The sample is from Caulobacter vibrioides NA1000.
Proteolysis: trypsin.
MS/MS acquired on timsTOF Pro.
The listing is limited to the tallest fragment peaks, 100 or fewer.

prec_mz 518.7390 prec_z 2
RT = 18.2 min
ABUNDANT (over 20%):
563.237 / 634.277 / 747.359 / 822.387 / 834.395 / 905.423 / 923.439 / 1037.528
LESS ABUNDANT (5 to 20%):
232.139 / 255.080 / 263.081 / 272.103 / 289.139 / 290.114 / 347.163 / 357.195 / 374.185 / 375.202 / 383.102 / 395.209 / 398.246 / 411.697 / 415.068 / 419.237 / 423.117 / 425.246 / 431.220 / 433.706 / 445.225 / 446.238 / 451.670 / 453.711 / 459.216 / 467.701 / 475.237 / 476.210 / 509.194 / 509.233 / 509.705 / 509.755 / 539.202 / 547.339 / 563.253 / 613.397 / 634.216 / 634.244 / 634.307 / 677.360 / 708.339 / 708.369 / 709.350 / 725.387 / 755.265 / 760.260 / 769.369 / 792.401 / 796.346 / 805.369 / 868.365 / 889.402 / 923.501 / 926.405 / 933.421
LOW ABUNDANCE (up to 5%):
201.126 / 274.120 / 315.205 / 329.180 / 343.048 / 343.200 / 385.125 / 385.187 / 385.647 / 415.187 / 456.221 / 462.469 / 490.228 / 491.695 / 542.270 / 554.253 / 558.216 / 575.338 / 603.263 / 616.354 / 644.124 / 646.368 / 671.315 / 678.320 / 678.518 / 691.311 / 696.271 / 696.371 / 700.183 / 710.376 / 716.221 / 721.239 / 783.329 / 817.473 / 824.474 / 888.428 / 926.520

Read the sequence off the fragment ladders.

A precursor at m/z 518.7390 with charge 2+ means a neutral mass of 1035.463 Da.

y series (read from the C-terminus; start 19.018, water plus a proton):
y2 232.139: +213.121 = maybe G + R, or N + V; order not shown
y3 347.163: +115.024 = D
y4 476.210: +129.047 = E
y5 563.237: +87.027 = S
y6 634.277: +71.040 = A
y7 747.359: +113.082 = L/I
y8 834.395: +87.036 = S
y9 905.423: +71.028 = A
Delta (MH+ - last y): 131.05 = M

What the steps support is MASLASED[gap 213.121]; they leave the rest open. Each L may be isoleucine.

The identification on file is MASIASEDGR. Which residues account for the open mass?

GR accounts for the 213.121 gap (calc. 213.123).
The whole peptide comes to 1035.466 Da, against 1035.463 measured.

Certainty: 99%
Fragment matches: 634.277: y6 | 834.395: y8 | 905.423: y9 | 747.359: y7 | 563.237: y5 | 290.114: b3 | 476.210: y4 | 347.163: y3 | 272.103: b3-H2O | 374.185: y7²⁺ | 232.139: y2 | 456.221: b5-H2O | 385.187: b4-H2O